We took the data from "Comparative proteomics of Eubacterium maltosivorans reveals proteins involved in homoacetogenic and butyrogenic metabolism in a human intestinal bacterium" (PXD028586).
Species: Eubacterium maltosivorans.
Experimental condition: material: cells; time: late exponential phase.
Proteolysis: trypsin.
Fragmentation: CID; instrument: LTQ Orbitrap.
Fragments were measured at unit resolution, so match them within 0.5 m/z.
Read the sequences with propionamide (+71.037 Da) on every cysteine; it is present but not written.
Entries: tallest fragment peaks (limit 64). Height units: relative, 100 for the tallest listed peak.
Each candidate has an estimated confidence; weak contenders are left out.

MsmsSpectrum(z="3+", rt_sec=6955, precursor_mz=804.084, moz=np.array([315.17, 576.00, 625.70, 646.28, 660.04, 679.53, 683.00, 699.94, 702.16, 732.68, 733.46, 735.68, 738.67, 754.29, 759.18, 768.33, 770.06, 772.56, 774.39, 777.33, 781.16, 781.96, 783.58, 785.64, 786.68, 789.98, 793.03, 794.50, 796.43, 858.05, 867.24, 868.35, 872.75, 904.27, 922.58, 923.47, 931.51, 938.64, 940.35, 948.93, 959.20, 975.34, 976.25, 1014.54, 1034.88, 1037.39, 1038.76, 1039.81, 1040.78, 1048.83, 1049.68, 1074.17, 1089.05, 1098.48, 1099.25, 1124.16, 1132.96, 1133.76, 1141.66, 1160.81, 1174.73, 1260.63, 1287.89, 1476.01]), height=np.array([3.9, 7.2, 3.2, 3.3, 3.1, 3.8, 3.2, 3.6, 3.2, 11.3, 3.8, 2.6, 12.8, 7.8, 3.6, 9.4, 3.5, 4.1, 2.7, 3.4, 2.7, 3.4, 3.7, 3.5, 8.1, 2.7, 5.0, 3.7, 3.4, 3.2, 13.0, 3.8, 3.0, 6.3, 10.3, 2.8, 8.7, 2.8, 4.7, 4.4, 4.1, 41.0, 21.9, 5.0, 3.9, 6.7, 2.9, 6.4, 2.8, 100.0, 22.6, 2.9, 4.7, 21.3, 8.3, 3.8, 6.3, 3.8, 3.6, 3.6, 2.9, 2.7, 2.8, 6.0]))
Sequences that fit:
1. TNVFSEEKPEVLDYIEKLEK 99%
Chemical formula: C109H172N24O37 | Share of listed intensity explained: 50% | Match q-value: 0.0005 | Neutral mass: 2409.230 Da
Fragment annotation:
* 315.17 = b3
* 646.28 = y5
* 732.68 = y18³⁺
* 738.67 = y12²⁺
* 867.24 = y14²⁺
* 922.58 = y7
* 923.47 = y7 iso1
* 931.51 = y15²⁺
* 975.34 = y16²⁺
* 1014.54 = b9-H2O
* 1048.83 = y17²⁺
* 1098.48 = y18²⁺
* 1260.63 = b11
* 1476.01 = y12